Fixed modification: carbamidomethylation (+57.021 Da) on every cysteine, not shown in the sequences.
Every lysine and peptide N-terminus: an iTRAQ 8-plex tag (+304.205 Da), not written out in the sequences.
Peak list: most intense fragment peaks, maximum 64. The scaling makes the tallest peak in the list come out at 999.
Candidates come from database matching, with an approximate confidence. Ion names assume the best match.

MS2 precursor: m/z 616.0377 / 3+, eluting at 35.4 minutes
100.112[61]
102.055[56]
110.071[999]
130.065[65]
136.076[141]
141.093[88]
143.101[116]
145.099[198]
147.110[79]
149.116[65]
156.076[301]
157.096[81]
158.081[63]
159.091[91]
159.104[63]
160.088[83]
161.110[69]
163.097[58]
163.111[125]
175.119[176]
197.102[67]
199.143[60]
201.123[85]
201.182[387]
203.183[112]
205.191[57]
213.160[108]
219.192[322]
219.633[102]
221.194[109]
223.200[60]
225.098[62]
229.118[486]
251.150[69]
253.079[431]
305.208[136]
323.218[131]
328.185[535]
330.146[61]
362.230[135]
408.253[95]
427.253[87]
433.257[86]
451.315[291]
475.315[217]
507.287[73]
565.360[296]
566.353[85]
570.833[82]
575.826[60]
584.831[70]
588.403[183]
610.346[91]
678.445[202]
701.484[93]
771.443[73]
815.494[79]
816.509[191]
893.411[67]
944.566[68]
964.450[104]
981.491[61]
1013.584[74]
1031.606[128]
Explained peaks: 451.315 -> y1 +K, 565.360 -> y2 +N, 678.445 -> y3 +L, 815.494 -> y4 +H, 408.253 -> y4^2+, 362.230 -> b1 +G, 475.315 -> b2 +I, 588.403 -> b3 +L, 701.484 -> b4 +L, 816.509 -> b5 +D, 944.566 -> b6 +Q, 1031.606 -> b7 +S, 584.831 -> b8^2+ +H, 507.287 -> y6-NH3^2+, 1013.584 -> b7-H2O, 575.826 -> b8-H2O^2+, 110.071 -> Imm-H
Match: GILLDQSHLNK
Match probability: 0.99
Next best: n/a
Chemical formula: C68[13C]14H140N22[15N]2O23
Theoretical neutral mass: 1845.0934 Da
Mass error: -1.1 ppm
Bond coverage: 10 of 10
Measured neutral mass: 1845.091 Da
Peptide ends: one end was not made by the enzyme

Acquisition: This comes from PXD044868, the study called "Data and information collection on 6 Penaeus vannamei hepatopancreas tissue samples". Sampled organism(s): Penaeus vannamei. Experimental condition: material: hepatopancreas; treatment: white spot syndrome virus infection; time: 12 h post infection. Proteins were proteolysed with trypsin. For these measurements the instrument was Q Exactive HF.